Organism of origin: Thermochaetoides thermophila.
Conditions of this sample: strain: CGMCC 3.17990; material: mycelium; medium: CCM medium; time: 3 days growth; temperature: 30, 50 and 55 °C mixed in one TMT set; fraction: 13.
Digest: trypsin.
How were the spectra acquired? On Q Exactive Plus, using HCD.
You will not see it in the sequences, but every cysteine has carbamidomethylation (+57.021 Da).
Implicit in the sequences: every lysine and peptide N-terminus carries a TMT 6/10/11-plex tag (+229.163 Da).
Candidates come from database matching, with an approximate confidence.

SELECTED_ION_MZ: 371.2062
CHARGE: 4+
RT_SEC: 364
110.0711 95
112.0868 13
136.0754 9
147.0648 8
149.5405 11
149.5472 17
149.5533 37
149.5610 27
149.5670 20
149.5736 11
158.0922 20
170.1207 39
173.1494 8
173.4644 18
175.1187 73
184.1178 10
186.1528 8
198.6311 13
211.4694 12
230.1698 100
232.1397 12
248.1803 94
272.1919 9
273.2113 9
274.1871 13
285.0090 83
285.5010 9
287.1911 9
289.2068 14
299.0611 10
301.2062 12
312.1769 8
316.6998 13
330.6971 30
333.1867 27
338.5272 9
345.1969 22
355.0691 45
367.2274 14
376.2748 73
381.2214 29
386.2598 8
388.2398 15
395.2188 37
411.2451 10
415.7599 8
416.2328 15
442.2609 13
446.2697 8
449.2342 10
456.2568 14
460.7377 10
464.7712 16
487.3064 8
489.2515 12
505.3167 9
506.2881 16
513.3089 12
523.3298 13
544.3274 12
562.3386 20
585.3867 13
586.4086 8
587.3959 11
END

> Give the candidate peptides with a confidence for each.
HRHEMGEK
Reliability: 99%

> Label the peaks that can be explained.
m/z 230.17: intact tag
m/z 110.07: H immonium
m/z 376.27: y1
m/z 395.22: b4++
m/z 330.70: b3++
m/z 562.34: y3
m/z 367.23: b1
m/z 523.33: b2
m/z 112.09: R-NH3 immonium
m/z 489.25: b6++
m/z 544.33: y3-H2O
m/z 184.12: b1++
m/z 460.74: b5++
m/z 505.32: y2
m/z 487.31: y2-H2O